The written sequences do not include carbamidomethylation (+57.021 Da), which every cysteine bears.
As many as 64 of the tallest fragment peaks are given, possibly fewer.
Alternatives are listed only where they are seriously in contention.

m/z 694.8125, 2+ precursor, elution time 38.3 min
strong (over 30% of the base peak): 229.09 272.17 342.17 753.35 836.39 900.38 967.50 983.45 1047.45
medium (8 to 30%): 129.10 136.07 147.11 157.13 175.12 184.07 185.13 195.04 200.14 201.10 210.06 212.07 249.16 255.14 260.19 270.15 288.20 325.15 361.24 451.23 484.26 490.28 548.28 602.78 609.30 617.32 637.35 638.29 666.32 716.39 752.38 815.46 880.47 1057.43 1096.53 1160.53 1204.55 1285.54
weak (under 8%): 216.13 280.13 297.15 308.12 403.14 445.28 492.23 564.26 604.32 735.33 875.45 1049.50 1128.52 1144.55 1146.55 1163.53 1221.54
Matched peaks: nothing assigned
Top candidate: unassigned
Precursor neutral mass: 1387.610 Da

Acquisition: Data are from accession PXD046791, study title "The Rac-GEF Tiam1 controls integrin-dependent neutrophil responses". The analysed material came from Mus musculus. The digestion used trypsin. How were the spectra acquired? On Orbitrap Fusion Lumos, using HCD.